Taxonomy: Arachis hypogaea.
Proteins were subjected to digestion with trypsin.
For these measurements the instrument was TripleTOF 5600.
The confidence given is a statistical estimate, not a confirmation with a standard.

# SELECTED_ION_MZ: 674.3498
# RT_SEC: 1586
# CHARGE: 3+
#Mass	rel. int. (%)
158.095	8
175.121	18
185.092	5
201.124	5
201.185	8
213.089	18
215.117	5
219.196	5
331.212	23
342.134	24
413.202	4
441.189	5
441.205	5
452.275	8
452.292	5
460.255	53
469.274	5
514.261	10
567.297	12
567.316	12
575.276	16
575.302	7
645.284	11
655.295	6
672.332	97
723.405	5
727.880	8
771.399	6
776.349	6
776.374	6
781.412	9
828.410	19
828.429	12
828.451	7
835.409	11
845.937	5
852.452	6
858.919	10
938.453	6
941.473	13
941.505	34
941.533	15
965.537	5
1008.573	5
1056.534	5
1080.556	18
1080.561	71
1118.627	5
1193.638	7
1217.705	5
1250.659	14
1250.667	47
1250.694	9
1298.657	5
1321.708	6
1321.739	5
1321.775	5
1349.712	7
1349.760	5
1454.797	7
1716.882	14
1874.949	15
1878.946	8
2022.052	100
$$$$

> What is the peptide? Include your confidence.
[+304.2054]-FDREIDIGVPDEVGR
Match probability: 99%

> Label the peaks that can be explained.
y(1)-NH3+ 158.10
y(1)+ 175.12
PD-CO internal 185.09
PD internal 213.09
y(2)-NH3+ 215.12
y(3)+ 331.21
b(1)+ 452.28
y(4)+ 460.26
DREI internal 514.26
b(2)+ 567.32
y(5)+ 575.28
y(6)-NH3+ 655.30
y(6)+ 672.33
b(3)+ 723.41
y(13)++ 727.88
y(7)+ 771.40
b(11)++ 781.41
y(8)+ 828.43
b(4)-NH3+ 835.41
b(12)++ 845.94
b(4)+ 852.45
y(9)+ 941.51
b(5)+ 965.54
y(10)+ 1056.53
b(6)+ 1080.56
b(7)+ 1193.64
b(8)+ 1250.67
y(12)+ 1298.66
a(9)+ 1321.74
b(9)+ 1349.76

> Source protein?
dolichol kinase (Ahy_B03g066409, A0A445A3Z4), residues 572 to 586 (shared; other genes: 9).

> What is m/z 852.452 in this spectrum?
m/z 852.452 is assigned as b(4)+, that is, the first 4 residues (FDRE), charge 1+.

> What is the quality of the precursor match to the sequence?
Calculated m/z: 674.3584; error: -12.7 ppm.

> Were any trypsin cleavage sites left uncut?
1 left uncut: after R3.